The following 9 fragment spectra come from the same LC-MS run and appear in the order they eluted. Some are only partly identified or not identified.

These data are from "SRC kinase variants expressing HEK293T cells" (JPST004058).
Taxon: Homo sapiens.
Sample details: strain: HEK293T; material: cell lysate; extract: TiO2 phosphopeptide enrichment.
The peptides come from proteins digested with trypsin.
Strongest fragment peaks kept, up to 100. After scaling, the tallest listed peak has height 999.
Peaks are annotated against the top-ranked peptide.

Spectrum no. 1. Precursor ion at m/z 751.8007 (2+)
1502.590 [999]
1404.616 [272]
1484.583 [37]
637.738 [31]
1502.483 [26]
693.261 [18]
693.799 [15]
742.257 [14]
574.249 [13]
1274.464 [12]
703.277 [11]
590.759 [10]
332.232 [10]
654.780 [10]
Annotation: y3 = 332.232; y11^2 = 637.738; y12-18^2 = 693.261; y11 = 1274.464; prec = 1502.590
Matches:
- VESEES[+79.9663]GDEEGKK | unlikely, 35%
- VES[+79.9663]EESGDEEGKK | unlikely, 25%
- something unlisted | possible, 40%
Localization is not certain.

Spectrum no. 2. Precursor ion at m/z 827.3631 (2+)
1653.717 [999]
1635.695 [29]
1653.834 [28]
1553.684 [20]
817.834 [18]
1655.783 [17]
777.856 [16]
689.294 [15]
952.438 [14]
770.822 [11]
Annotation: y11^2 = 689.294; y12^2 = 770.822; b8 = 952.438; prec = 1653.717
Matches:
- LYSSEESRPY[+79.9663]TNK | likely, 70%
- LYSSEESRPYT[+79.9663]NK | unlikely, 15%
- something unlisted | unlikely, 15%
Localization is not certain.
From protein: Cyclin-dependent kinase 13 (CDK13, Q14004)
Protein positions: 861-873

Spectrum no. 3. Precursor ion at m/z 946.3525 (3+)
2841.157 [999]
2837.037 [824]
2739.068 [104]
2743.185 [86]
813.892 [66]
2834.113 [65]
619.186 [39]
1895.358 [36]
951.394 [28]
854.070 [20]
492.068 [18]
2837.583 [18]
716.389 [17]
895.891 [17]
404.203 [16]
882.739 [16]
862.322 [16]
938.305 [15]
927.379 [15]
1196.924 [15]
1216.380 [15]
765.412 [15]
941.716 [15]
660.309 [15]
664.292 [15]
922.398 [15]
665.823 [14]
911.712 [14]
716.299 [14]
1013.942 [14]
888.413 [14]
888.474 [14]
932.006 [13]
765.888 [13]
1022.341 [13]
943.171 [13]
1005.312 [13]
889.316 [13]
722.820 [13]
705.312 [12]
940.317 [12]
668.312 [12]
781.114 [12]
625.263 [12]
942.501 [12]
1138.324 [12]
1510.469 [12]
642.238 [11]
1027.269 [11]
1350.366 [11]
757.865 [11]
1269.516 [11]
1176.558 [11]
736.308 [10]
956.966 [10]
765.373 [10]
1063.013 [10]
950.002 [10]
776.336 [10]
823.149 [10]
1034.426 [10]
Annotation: y11^2 = 664.292; y6 = 736.308; b15-98^2 = 889.316; b15^2 = 938.305; y20^2 = 1196.924; b12 = 1510.469
Matches:
- RC[+57.0215]QTAEADS[+79.9663]ES[+79.9663]DHEVPEPESEM[+15.9949]K | unlikely, 20%
- RC[+57.0215]QT[+79.9663]AEADS[+79.9663]ESDHEVPEPESEM[+15.9949]K | unlikely, 20%
- RC[+57.0215]QT[+79.9663]AEADSES[+79.9663]DHEVPEPESEM[+15.9949]K | unlikely, 20%
- something unlisted | possible, 40%
Localization is not certain.

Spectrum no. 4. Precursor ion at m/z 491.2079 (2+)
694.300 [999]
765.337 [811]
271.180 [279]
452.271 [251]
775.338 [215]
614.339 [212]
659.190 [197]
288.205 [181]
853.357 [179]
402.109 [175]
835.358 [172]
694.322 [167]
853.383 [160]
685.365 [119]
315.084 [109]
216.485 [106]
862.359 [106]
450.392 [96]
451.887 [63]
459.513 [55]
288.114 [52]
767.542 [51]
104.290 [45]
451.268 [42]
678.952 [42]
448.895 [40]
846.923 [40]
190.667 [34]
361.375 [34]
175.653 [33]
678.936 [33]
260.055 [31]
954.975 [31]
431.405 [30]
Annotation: y2-17 = 271.180; y2 = 288.205; internal-SAY[+79.9663] = 402.109; y3 = 451.268; y4 = 694.300; y5 = 765.337
Matches:
- ESAY[+79.9663]YLR | probable, 90%
From protein: Torsin-1A-interacting protein 1 (TOR1AIP1, Q5JTV8)
Protein positions: 101-107

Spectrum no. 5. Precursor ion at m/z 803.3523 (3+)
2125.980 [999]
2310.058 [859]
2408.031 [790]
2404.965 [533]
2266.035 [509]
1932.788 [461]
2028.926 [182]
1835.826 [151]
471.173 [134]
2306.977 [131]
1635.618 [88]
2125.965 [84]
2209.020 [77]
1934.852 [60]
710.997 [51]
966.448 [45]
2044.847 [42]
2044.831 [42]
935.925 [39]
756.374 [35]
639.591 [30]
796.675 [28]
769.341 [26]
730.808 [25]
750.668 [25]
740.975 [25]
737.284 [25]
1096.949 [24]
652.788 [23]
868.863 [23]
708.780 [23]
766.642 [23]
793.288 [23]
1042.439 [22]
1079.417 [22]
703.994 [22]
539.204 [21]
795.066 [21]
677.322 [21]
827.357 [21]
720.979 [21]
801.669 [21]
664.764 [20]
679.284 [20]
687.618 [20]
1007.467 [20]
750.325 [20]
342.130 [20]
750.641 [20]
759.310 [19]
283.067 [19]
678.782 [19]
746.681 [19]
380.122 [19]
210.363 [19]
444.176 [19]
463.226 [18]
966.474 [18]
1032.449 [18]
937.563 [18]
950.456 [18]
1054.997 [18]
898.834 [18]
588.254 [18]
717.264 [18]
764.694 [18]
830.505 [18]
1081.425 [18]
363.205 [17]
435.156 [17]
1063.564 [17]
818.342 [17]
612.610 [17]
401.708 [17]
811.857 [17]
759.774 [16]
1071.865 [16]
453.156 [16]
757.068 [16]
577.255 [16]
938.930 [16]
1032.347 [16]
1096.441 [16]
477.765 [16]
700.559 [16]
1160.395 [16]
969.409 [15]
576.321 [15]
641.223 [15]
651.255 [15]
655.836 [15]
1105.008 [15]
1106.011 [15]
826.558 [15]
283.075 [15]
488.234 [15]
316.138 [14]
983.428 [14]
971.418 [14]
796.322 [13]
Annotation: b2 = 283.067; internal-PPAP = 363.205; b3 = 380.122; b10-98^2 = 477.765; y13^2 = 678.782; y13^2+i = 679.284; b7-18 = 769.341; y8 = 827.357; y19^2 = 966.448; y21-17^2 = 1054.997; y22-98^2 = 1105.008; y20 = 2028.926; y21 = 2125.980; y22-98 = 2209.020; y22 = 2306.977; prec = 2408.031
Matches:
- TT[+79.9663]PPPGRPPAPSSEEEDGEAVAH | likely, 75%
- T[+79.9663]TPPPGRPPAPSSEEEDGEAVAH | unlikely, 10%
Localization is not certain.
From protein: Protein LRATD2 (LRATD2, Q96KN1)
Protein positions: 288-310

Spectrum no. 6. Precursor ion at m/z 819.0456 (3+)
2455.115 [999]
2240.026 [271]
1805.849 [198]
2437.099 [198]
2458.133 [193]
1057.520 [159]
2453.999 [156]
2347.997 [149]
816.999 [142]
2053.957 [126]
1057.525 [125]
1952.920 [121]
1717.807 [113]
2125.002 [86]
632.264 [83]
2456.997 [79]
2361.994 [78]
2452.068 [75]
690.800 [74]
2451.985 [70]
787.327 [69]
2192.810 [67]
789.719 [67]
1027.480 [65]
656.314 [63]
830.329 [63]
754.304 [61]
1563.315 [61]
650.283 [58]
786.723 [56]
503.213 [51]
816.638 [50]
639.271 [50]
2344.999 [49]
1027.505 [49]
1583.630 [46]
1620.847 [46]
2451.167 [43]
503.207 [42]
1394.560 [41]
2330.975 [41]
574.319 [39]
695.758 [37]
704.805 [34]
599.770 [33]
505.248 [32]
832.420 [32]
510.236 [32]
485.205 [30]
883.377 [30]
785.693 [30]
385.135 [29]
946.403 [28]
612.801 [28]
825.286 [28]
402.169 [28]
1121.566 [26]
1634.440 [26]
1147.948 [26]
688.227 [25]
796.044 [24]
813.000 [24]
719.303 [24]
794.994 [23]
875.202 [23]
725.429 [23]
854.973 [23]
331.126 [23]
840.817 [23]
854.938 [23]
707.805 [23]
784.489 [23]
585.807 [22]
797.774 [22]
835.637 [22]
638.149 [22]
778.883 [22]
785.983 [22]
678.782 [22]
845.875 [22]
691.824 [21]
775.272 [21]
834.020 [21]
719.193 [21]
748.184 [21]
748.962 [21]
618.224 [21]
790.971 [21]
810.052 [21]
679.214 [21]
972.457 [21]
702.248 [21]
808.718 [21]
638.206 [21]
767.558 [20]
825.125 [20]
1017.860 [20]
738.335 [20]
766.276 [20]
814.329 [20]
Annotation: b3 = 331.126; b4-17 = 385.135; b4 = 402.169; b5-18 = 485.205; b5 = 503.207; b6-18 = 632.264; b6 = 650.283; b7-18 = 719.303; y7 = 725.429; y19^2 = 1027.480; y16-98 = 1620.847; y17 = 1805.849; y18 = 1952.920; y19 = 2053.957; y20 = 2125.002; y21 = 2240.026; prec = 2455.115
Matches:
- SQDATFSPGSEQAEKS[+79.9663]PGPIVSR | probable, 85%
- something unlisted | unlikely, 15%
From protein: Zinc finger C3HC-type protein 1 (ZC3HC1, Q86WB0)
Protein positions: 329-351

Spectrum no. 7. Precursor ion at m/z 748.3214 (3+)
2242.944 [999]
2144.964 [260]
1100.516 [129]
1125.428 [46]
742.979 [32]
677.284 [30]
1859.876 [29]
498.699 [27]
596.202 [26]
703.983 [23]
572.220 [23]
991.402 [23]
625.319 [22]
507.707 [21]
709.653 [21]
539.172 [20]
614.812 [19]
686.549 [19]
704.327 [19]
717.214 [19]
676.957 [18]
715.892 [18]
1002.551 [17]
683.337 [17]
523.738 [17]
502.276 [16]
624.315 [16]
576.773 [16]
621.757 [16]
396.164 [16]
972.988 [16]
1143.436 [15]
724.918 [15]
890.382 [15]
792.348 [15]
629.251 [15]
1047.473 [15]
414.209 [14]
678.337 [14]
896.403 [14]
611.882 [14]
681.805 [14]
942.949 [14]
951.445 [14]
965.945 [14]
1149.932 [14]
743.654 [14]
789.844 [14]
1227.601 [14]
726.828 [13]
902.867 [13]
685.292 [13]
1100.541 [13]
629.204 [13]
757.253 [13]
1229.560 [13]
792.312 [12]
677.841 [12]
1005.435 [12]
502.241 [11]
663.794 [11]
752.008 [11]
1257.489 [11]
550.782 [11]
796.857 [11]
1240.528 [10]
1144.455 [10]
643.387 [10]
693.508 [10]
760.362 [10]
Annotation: y6^2 = 396.164; b8-18^2 = 498.699; y8^2 = 502.241; b8^2 = 507.707; b9^2 = 572.220; y5 = 624.315; b11^2 = 677.284; b12-98^2 = 677.841; b12-98^2+i = 678.337; b12^2 = 726.828; y7 = 890.382; b16^2 = 991.402; y9-98 = 1002.551; y9 = 1100.516; b9-18 = 1125.428; b9 = 1143.436; y10 = 1229.560; y15 = 1859.876; prec = 2242.944
Matches:
- S[+79.9663]ESPFRETEPLVS[+79.9663]PHQDK | possible, 50%
- SES[+79.9663]PFRETEPLVS[+79.9663]PHQDK | unlikely, 35%
Localization is not certain.
From protein: Histone-lysine N-methyltransferase SETD2 (SETD2, Q9BYW2)
Protein positions: 742-759

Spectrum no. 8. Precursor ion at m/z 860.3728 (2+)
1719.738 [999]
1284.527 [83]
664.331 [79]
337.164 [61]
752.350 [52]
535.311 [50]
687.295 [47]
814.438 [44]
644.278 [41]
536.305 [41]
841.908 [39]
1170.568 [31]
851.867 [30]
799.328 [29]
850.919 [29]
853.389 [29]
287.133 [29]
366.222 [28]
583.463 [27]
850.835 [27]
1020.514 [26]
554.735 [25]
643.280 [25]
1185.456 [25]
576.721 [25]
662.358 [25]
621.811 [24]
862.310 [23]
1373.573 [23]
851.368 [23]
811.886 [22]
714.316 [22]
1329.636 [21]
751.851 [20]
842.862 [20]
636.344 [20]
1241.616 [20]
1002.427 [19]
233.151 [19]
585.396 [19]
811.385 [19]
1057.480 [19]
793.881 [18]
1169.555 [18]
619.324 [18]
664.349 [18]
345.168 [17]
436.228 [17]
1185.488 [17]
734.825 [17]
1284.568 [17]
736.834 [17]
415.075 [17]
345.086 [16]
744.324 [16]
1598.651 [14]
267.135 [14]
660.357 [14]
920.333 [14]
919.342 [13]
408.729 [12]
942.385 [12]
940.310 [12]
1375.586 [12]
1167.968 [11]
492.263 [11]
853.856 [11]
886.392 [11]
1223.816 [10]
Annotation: b3 = 337.164; b6 = 664.349; prec-98^2 = 811.385; prec-98^2+i = 811.886; prec-18^2 = 851.368; prec-17^2 = 851.867; y9 = 1185.456; y10 = 1284.527
Matches:
- AHQVVEDGY[+79.9663]EFFAK | probable, 90%

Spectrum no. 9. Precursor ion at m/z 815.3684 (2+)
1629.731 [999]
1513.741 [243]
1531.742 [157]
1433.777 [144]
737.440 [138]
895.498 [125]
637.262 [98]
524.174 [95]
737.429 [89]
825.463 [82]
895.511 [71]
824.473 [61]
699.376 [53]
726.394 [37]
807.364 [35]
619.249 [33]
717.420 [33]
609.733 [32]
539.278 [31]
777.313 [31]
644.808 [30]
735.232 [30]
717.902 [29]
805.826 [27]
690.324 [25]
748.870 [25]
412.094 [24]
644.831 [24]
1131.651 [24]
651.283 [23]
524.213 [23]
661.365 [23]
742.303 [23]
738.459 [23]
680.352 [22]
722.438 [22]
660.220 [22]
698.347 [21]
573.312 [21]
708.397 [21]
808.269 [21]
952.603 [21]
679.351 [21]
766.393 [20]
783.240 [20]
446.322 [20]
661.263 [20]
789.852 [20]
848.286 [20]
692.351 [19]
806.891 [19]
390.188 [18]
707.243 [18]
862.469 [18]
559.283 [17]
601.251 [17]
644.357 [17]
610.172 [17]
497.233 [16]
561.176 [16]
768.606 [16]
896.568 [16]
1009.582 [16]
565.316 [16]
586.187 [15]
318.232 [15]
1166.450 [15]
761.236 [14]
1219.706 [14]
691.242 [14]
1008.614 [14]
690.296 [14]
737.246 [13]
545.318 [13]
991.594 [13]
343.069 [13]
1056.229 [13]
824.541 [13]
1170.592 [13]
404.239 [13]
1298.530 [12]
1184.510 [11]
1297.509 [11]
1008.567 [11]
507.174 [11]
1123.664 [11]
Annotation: b5-98 = 524.174; b6-98 = 637.262; y12^2 = 644.831; y13-18^2 = 679.351; b6 = 735.232; y7 = 737.429; b14^2 = 742.303; prec-98^2 = 766.393; y8 = 824.473; y9 = 895.498; y10 = 1008.567; b11-18 = 1166.450; b12 = 1297.509
Matches:
- S[+79.9663]SSS[+79.9663]LLASPGHISVK | possible, 45%
- SSS[+79.9663]S[+79.9663]LLASPGHISVK | unlikely, 35%
- SS[+79.9663]SS[+79.9663]LLASPGHISVK | unlikely, 5%
- S[+79.9663]SS[+79.9663]SLLASPGHISVK | unlikely, 5%
Localization is not certain.
From protein: Extended synaptotagmin-2 (ESYT2, A0FGR8)
Protein positions: 736-750